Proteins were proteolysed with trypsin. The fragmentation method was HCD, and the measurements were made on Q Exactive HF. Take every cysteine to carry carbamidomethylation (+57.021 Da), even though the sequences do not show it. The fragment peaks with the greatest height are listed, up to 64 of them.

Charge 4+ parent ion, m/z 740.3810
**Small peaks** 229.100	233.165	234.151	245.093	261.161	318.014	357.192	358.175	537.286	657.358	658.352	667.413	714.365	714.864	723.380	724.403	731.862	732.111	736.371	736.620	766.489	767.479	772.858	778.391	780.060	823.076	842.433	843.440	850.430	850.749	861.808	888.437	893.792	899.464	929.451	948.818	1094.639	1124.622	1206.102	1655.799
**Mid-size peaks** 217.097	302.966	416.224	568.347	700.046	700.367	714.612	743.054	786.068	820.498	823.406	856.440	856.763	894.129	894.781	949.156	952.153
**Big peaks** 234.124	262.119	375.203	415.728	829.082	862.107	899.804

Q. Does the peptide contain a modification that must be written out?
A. No, none.

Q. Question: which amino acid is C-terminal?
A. Arginine, symbol R.

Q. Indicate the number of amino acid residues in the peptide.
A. The peptide is 23 residues long.

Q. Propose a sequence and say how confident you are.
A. NFLVEEEQRQLQELEKDEREQLR, 0.99

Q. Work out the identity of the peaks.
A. [(415.728, "y6^2"), (537.286, "y8^2"), (658.352, "y10^2"), (843.440, "y13^2"), (657.358, "y15^3"), (700.046, "y16^3"), (743.054, "y17^3"), (786.068, "y18^3"), (829.082, "y19^3"), (862.107, "y20^3"), (899.804, "y21^3"), (948.818, "y22^3"), (262.119, "b2"), (375.203, "b3"), (714.365, "y11-NH3^2"), (778.391, "y12-NH3^2"), (245.093, "b2-NH3"), (357.192, "b3-H2O"), (358.175, "b3-NH3"), (234.124, "a2"), (233.165, "FL-CO internal"), (261.161, "FL internal"), (714.864, "y11-NH3^2 isotope"), (949.156, "y22^3 isotope")]

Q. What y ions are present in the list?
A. y6, y8, y10, y13, y15, y16, y17, y18, y19, y20, y21 and y22.

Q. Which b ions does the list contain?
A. b2 and b3.

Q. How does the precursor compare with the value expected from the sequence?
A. Taking 740.3783 as the calculated m/z, the error equals +3.6 ppm.

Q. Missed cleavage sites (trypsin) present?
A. Yes; the enzyme missed 3, after R9, K16 and R19.